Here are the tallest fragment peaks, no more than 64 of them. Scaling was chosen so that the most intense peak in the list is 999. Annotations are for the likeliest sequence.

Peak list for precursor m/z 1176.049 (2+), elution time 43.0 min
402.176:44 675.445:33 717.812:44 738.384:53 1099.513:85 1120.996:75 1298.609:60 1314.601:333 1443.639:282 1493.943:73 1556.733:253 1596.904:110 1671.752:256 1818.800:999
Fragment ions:
y6 738.38
y9 +TME 1099.51
y11 +SQ 1314.60
y12 +E 1443.64
y13 +L 1556.73
y14 +D 1671.75
y15 +F 1818.80
b4-H2O 402.18
Match: GFSQIFDLESQTMEYTEAVR, 90%
Modifications: none
Matched intensity: 85%
Bonds covered: 7 of 19
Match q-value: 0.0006

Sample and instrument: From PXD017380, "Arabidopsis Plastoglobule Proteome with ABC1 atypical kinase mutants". The sample material stems from Arabidopsis thaliana. Conditions of this sample: strain: Col-0; time: 2.5 weeks growth; medium: soil, 16 hour photoperiod. Digestion of the proteins employed trypsin. Instrument of acquisition: Q Exactive.